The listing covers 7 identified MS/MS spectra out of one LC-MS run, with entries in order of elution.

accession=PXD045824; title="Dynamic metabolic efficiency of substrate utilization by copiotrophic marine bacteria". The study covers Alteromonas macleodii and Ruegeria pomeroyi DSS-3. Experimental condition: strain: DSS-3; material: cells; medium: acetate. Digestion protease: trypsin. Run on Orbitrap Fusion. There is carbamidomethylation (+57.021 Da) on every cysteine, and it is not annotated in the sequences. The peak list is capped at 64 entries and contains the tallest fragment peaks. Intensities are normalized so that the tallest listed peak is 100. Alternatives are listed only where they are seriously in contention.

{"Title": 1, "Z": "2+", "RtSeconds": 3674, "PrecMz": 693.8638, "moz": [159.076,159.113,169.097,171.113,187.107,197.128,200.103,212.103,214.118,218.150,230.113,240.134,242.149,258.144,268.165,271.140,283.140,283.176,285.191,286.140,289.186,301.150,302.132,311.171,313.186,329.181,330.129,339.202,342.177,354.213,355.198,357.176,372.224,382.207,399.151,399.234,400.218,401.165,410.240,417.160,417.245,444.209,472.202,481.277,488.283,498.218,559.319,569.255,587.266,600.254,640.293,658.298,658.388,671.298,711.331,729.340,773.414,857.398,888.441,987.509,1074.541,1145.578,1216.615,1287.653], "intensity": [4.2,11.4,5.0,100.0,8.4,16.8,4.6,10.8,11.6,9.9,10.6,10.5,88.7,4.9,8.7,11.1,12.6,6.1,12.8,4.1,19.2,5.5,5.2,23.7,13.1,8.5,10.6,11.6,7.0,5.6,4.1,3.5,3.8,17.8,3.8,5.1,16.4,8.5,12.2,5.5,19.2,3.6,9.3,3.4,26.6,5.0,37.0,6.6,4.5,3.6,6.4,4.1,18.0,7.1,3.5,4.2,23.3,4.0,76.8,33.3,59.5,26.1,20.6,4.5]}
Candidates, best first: {"VAAASVDDVAAQAAK": "99%"}
Explained peaks: y2 = 218.150 | y3 = 289.186 | y4 = 417.245 | y5 = 488.283 | y6 = 559.319 | y7 = 658.388 | y8 = 773.414 | y9 = 888.441 | y10 = 987.509 | y11 = 1074.541 | y12 = 1145.578 | y13 = 1216.615 | y14 = 1287.653 | b2 = 171.113 | b3 = 242.149 | b4 = 313.186 | b5 = 400.218 | b8 = 729.340 | y4-H2O = 399.234 | b5-H2O = 382.207 | b6-H2O = 481.277 | b8-H2O = 711.331 | a4 = 285.191 | a5 = 372.224 | int(AS) = 159.076 | int(SV-CO) = 159.113 | int(SV-H2O) = 169.097 | int(SV) = 187.107 | int(AQ) = 200.103 | int(AAS-H2O) = 212.103 | int(AAA) = 214.118 | int(AAS) = 230.113 | int(ASV-H2O) = 240.134 | int(ASV) = 258.144 | int(AAQ) = 271.140 | int(DVA) = 286.140 | int(AAAS) = 301.150 | int(SVD) = 302.132 | int(AASV) = 329.181 | int(VDD) = 330.129 | int(AAQA) = 342.177 | int(DVAA) = 357.176 | int(DDVA) = 401.165 | int(SVDD) = 417.160

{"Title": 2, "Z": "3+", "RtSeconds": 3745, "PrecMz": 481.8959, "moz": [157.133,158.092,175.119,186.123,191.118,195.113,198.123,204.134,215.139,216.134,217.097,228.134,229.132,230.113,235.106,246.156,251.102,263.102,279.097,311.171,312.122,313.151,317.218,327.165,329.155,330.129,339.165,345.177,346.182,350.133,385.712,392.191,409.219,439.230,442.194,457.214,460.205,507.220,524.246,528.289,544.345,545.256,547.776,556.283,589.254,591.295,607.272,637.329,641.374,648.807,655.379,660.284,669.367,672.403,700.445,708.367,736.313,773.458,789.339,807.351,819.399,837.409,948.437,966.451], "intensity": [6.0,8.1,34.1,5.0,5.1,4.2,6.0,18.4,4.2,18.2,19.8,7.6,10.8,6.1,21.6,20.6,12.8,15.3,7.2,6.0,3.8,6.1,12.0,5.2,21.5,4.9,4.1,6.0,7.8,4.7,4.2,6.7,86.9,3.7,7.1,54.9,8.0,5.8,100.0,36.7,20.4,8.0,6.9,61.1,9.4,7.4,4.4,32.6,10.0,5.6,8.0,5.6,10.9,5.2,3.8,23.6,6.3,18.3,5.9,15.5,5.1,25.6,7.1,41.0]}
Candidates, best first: {"FDSKEEALDYAR": "99%"}
Explained peaks: y1 = 175.119 | y2 = 246.156 | y3 = 409.219 | y4 = 524.246 | y5 = 637.329 | y6 = 708.367 | y7 = 837.409 | y8 = 966.451 | y9^2 = 547.776 | y10^2 = 591.295 | y11^2 = 648.807 | b2 = 263.102 | b3 = 350.133 | b5 = 607.272 | b6 = 736.313 | b7 = 807.351 | y1-NH3 = 158.092 | y2-NH3 = 229.132 | y3-NH3 = 392.191 | y4-NH3 = 507.220 | y7-H2O = 819.399 | y8-H2O = 948.437 | b7-H2O = 789.339 | a2 = 235.106 | int(SK-H2O) = 198.123 | int(SK) = 216.134 | int(DY-CO) = 251.102 | int(DY) = 279.097 | int(SKE-H2O) = 327.165 | int(EEA) = 330.129 | int(SKE) = 345.177 | int(DSKE) = 460.205
Another precursor seems to contribute: RGDQVITQGGLIGK [z=3] - y2 = 204.134 | y3 = 317.218 | b3 = 329.155 | b4 = 457.214 | y6 = 544.345 | b5 = 556.283 | b6 = 669.367 | y7 = 672.403

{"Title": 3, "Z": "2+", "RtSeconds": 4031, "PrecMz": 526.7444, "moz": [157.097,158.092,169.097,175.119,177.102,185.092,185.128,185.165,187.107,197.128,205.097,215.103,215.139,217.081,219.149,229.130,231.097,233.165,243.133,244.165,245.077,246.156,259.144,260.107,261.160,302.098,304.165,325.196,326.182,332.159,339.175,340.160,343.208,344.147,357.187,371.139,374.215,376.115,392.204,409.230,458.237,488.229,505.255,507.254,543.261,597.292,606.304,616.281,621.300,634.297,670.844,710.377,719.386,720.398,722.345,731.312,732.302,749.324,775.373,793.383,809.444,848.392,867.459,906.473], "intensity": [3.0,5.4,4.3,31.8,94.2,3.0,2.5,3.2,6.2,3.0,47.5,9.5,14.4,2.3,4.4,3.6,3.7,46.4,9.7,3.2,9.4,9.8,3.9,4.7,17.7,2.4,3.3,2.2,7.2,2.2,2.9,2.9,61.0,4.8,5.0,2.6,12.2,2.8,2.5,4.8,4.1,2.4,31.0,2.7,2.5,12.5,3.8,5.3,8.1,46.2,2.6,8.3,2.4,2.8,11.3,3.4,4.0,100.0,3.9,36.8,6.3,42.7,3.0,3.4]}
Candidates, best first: {"GFVDEMQAR": "99%"}
Explained peaks: y1 = 175.119 | y2 = 246.156 | y3 = 374.215 | y4 = 505.255 | y5 = 634.297 | y6 = 749.324 | y7 = 848.392 | b2 = 205.097 | b3 = 304.165 | y1-NH3 = 158.092 | y2-NH3 = 229.130 | y3-NH3 = 357.187 | y4-NH3 = 488.229 | y5-H2O = 616.281 | y6-H2O = 731.312 | y6-NH3 = 732.302 | a2 = 177.102 | int(VD-CO) = 187.107 | int(VD) = 215.103 | int(DE-CO) = 217.081 | int(DE) = 245.077 | int(MQ) = 260.107 | int(VDE) = 344.147 | int(DEM) = 376.115

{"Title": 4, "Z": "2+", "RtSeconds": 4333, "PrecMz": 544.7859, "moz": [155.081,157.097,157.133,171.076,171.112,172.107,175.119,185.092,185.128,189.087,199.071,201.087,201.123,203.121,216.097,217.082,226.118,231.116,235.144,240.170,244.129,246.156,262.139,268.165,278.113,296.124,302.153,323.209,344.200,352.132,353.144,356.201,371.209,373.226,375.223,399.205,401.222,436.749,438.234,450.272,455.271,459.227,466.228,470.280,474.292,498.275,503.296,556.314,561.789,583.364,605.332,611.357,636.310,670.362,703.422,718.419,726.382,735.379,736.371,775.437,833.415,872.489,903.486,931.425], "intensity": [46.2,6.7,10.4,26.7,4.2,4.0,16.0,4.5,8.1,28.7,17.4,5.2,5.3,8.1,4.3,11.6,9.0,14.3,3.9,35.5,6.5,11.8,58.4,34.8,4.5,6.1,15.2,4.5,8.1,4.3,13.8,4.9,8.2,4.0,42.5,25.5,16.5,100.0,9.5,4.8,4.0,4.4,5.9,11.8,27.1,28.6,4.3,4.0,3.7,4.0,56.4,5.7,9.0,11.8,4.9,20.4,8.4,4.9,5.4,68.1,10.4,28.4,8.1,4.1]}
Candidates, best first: {"ESPGIMVIDK": "99%"}
Explained peaks: y2 = 262.139 | y3 = 375.223 | y4 = 474.292 | y5 = 605.332 | y6 = 718.419 | y7 = 775.437 | y8 = 872.489 | y8^2 = 436.749 | b2 = 217.082 | y2-H2O = 244.129 | b2-H2O = 199.071 | b3-H2O = 296.124 | b4-H2O = 353.144 | b5-H2O = 466.228 | a2 = 189.087 | int(PG) = 155.081 | int(SP-CO) = 157.097 | int(GI) = 171.112 | int(SP) = 185.092 | int(MV-CO) = 203.121 | int(MV) = 231.116 | int(PGI) = 268.165 | int(GIM) = 302.153 | int(IMV) = 344.200 | int(PGIM) = 399.205 | int(GIMV) = 401.222 | int(MVID) = 459.227 | int(PGIMV) = 498.275 | int(PGIMVI) = 611.357
Another precursor seems to contribute: RQAVTNPSNTIFGVK [z=3] - b3 = 356.201 | y4 = 450.272 | b4 = 455.271 | b6 = 670.362

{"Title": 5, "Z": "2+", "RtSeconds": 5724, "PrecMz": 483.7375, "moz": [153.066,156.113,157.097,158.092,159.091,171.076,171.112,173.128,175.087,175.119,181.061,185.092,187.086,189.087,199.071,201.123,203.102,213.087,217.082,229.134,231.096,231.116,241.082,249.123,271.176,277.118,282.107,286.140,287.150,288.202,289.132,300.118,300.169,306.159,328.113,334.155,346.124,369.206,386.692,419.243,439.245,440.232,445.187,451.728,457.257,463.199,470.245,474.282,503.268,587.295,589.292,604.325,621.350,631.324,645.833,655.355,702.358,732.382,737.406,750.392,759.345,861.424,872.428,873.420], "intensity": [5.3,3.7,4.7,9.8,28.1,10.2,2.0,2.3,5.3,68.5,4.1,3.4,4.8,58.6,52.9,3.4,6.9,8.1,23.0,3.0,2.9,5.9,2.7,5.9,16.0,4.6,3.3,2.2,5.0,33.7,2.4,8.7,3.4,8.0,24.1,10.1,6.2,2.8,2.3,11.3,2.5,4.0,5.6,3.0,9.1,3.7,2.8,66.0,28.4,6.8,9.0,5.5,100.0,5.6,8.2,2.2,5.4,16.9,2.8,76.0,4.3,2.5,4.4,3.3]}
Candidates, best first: {"DTEFWLR": "99%"}
Explained peaks: y1 = 175.119 | y2 = 288.202 | y3 = 474.282 | y4 = 621.350 | y5 = 750.392 | b2 = 217.082 | b3 = 346.124 | y1-NH3 = 158.092 | y2-NH3 = 271.176 | y3-NH3 = 457.257 | y4-NH3 = 604.325 | y5-H2O = 732.382 | b2-H2O = 199.071 | b3-H2O = 328.113 | a2 = 189.087 | int(TE-CO) = 203.102 | int(TE-H2O) = 213.087 | int(TE) = 231.096 | int(EF-CO) = 249.123 | int(EF) = 277.118 | int(WL) = 300.169 | int(FW-CO) = 306.159 | int(FW) = 334.155 | int(EFW-H2O) = 445.187 | int(EFW) = 463.199 | immonium W = 159.091

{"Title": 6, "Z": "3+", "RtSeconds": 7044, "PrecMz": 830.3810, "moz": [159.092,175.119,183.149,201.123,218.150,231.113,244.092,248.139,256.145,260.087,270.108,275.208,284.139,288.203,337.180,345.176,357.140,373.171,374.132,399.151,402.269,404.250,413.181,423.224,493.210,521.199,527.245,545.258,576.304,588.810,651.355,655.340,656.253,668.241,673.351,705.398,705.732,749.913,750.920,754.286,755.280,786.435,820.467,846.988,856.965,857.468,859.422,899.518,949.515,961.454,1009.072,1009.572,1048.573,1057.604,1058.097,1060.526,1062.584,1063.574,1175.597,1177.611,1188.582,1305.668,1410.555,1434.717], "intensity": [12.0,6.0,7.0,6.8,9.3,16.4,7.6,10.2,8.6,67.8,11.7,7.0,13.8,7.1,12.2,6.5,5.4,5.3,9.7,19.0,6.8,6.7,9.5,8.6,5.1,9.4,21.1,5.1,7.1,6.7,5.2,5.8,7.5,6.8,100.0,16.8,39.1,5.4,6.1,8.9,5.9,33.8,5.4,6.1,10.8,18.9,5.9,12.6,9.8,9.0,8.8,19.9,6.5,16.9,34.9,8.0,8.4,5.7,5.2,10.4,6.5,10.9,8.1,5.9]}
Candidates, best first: {"QFDFM[+15.9949]SPWEGADYILPGDEKK": "99%"}
Explained peaks: y2 = 275.208 | y3 = 404.250 | y5 = 576.304 | y6 = 673.351 | y6^2 = 337.180 | y7 = 786.435 | y8 = 899.518 | y9 = 1062.584 | y10 = 1177.611 | y12 = 1305.668 | y13 = 1434.717 | y15^2 = 859.422 | y6-H2O = 655.340 | b3-NH3 = 374.132 | b4-NH3 = 521.199 | b5-NH3 = 668.241 | b6-H2O = 754.286 | a2 = 248.139 | int(GAD) = 244.092 | int(PGD) = 270.108 | int(DEK) = 373.171 | int(PGDE) = 399.151 | int(PWE) = 413.181 | int(PGDEK) = 527.245 | immonium W = 159.092

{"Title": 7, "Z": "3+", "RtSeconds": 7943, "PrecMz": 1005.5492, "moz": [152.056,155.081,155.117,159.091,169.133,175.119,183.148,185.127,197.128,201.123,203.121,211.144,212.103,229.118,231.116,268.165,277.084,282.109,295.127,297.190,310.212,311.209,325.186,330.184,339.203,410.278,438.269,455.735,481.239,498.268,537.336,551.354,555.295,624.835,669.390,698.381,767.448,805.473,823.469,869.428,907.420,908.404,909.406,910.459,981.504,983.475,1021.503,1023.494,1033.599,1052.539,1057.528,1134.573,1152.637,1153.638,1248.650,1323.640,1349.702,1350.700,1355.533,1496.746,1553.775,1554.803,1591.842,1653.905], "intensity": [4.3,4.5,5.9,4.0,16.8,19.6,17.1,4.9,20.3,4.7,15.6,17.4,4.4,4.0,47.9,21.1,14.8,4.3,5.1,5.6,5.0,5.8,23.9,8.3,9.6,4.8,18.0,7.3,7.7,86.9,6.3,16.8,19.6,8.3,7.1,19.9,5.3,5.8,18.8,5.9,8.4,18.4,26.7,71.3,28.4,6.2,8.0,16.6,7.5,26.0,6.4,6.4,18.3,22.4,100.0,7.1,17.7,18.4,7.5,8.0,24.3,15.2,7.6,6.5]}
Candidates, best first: {"VMVPGGLIISGQPLVGFTPVAAPDSIPPER": "90%"}
Explained peaks: y1 = 175.119 | y4 = 498.268 | y6 = 698.381 | y8 = 910.459 | y8^2 = 455.735 | y9 = 981.504 | y10 = 1052.539 | y12 = 1248.650 | y12^2 = 624.835 | y13 = 1349.702 | y14 = 1496.746 | y15 = 1553.775 | b2 = 231.116 | b3 = 330.184 | b8 = 767.448 | b12 = 1152.637 | y4-NH3 = 481.239 | y11-NH3 = 1134.573 | a2 = 203.121 | int(PG) = 155.081 | int(VP-CO) = 169.133 | int(PL-CO) = 183.148 | int(VP) = 197.128 | int(IS) = 201.123 | int(PL) = 211.144 | int(PGG) = 212.103 | int(PVA) = 268.165 | int(PLV) = 310.212 | int(PGGL) = 325.186 | int(QPL) = 339.203 | int(QPLV) = 438.269 | int(PGGLII) = 551.354 | b12 M+1 = 1153.638 | y13 M+1 = 1350.700